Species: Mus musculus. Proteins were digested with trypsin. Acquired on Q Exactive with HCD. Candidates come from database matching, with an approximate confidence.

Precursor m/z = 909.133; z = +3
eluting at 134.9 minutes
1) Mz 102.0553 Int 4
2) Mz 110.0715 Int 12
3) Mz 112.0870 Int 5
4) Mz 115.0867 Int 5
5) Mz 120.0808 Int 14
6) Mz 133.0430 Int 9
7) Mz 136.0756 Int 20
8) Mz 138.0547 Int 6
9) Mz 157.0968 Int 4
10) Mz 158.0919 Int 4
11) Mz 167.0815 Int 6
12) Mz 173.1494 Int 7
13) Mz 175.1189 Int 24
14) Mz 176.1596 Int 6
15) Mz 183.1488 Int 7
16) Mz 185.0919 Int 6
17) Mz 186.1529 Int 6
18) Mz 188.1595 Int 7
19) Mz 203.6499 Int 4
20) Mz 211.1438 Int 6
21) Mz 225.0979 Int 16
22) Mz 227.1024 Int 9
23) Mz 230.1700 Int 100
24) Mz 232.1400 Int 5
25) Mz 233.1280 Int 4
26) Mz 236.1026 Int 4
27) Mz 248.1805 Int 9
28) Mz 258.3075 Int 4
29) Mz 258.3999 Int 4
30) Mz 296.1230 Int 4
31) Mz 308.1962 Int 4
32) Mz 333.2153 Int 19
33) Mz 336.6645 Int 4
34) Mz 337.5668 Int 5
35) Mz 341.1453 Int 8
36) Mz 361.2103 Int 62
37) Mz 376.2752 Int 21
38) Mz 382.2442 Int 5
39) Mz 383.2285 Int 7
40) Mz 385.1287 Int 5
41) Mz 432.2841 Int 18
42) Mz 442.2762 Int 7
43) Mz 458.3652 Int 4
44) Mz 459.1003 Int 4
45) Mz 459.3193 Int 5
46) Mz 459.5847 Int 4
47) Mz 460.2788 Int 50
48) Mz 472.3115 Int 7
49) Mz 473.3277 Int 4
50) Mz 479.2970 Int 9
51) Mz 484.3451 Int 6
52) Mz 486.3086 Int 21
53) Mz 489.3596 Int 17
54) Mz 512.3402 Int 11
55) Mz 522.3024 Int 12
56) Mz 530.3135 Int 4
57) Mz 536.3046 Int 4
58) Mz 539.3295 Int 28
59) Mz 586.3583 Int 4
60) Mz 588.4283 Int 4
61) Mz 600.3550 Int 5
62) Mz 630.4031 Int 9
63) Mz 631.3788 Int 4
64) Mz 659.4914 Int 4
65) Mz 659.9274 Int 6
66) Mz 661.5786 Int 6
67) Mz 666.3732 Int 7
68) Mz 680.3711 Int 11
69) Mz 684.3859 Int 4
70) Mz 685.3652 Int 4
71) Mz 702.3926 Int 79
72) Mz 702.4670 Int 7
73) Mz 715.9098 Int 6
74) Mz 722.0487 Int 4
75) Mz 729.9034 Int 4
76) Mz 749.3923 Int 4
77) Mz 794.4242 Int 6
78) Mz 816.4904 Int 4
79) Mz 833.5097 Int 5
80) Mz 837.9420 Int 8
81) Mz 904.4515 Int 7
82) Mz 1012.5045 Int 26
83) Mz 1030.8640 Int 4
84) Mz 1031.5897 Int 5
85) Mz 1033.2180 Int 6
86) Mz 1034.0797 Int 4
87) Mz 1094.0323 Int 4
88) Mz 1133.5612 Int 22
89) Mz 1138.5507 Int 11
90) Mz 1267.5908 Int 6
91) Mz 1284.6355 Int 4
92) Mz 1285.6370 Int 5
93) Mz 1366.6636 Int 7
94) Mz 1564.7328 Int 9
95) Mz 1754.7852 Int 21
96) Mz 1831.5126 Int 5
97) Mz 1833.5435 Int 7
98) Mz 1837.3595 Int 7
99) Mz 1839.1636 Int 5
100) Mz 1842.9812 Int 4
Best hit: [+229.1629]-MVPGK[+229.1629]PMC[+57.0215]VESFSDYPPLGR
ID confidence: almost certain
PTMs: a TMT 6/10/11-plex tag on the N-terminus, a TMT 6/10/11-plex tag on K5 and carbamidomethylation on C8
Calculated mass: 2724.3843 Da
Cleavages seen: 14 of 19
Explained peaks: [(102.06, "immonium E"), (112.09, "immonium R-NH3"), (120.08, "immonium F"), (133.04, "immonium C(cam)"), (136.08, "immonium Y"), (158.09, "y1-NH3"), (175.12, "y1"), (183.15, "PL-CO internal"), (211.14, "PL internal"), (230.17, "intact tag"), (232.14, "y2"), (308.20, "PPL internal"), (333.22, "a1"), (361.21, "b1"), (432.28, "a2"), (442.28, "y4"), (460.28, "b2"), (486.31, "b5++"), (512.34, "PGK[+229.1629] internal"), (522.30, "y5-NH3"), (539.33, "y5"), (586.36, "K[+229.1629]PM internal"), (600.36, "b7++"), (680.37, "b8++"), (685.37, "y6-NH3"), (702.39, "y6"), (729.90, "b9++"), (794.42, "b10++"), (837.94, "b11++"), (904.45, "y8"), (1012.50, "b14++"), (1094.03, "b15++"), (1133.56, "y18++"), (1138.55, "y10"), (1267.59, "y11"), (1366.66, "y12"), (1754.79, "y15")]